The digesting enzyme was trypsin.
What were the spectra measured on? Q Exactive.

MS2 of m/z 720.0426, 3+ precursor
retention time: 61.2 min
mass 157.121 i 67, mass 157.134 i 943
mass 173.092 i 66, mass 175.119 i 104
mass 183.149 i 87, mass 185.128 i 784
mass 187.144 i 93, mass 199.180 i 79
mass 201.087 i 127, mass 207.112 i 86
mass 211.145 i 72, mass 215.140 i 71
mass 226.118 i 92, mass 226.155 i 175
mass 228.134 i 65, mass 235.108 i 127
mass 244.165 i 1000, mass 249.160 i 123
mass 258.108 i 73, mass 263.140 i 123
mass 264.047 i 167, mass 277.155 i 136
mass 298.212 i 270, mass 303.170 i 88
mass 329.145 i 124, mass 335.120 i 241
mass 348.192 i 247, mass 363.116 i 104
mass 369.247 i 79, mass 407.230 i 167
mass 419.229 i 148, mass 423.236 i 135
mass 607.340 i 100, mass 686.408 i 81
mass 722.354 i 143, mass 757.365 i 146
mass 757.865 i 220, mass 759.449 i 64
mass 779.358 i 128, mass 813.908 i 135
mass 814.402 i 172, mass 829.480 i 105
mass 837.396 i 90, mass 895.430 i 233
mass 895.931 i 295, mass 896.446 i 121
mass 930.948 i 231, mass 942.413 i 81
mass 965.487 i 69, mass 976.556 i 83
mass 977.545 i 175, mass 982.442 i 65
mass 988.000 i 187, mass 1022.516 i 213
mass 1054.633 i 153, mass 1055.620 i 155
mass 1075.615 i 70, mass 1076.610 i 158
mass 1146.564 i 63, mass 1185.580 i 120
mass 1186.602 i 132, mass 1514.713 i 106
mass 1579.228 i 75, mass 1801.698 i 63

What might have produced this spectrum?
1. AIIAYLAEQYGKDDSLYPK (very strong)

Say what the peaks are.
244.165 y2, 407.230 y3, 607.340 y5, 837.396 y7, 965.487 y8, 1022.516 y9, 1185.580 y10, 757.365 y13++, 813.908 y14++, 895.430 y15++, 930.948 y16++, 185.128 b2, 298.212 b3, 369.247 b4, 226.155 y2-H2O, 157.134 a2, 173.092 int AE-CO, 201.087 int AE, 207.112 int AY-CO, 235.108 int AY, 249.160 int YL-CO, 258.108 int EQ, 277.155 int YL, 329.145 int AEQ, 348.192 int IAY, 419.229 int AYLA, 757.865 y13++ isotope, 895.931 y15++ isotope
Likely also present: C[Methylthio]GGVVFAAEQVLAK [z=2] - 264.047 b3, 363.116 b4, 829.480 y8, 1075.615 y10